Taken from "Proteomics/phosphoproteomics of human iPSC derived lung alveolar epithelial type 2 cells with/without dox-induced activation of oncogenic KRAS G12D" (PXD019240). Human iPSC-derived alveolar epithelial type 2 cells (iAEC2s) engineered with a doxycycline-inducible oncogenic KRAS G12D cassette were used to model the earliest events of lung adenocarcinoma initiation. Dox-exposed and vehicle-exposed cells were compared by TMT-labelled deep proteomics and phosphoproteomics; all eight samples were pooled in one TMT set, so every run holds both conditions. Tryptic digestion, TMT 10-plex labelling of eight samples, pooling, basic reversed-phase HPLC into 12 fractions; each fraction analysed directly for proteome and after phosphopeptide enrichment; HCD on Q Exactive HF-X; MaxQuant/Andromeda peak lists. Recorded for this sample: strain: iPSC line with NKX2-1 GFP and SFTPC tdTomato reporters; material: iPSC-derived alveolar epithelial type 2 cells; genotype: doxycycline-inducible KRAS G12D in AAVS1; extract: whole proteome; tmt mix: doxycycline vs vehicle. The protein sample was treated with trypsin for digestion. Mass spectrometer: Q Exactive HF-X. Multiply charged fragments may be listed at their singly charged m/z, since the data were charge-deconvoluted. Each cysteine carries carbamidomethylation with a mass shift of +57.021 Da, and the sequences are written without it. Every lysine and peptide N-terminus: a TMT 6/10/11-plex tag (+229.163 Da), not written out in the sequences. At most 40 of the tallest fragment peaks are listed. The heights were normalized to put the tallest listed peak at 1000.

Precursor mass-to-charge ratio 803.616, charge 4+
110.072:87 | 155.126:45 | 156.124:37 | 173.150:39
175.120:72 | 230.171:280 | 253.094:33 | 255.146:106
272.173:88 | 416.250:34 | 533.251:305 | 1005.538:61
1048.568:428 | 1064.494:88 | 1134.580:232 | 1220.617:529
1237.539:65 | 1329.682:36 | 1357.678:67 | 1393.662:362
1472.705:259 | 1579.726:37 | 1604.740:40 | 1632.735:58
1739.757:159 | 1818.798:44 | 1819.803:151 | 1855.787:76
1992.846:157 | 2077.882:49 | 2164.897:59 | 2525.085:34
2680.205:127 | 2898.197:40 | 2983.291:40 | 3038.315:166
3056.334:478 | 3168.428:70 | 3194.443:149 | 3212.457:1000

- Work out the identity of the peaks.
  110.072  imm(H)
175.120  y1
230.171  tag ion
253.094  int DH
255.146  y2-NH3
272.173  y2
416.250  b1
533.251  y4
1005.538  y6
1048.568  b4
1134.580  y7
1220.617  b6
1329.682  a7
1357.678  b7
1393.662  y10
1472.705  b8
1579.726  y12
1604.740  a9
1632.735  b9
1739.757  y13
1818.798  b11
2077.882  b14

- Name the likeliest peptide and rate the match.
  * WKCDGDHDCADGSDEKDCTPR	almost certain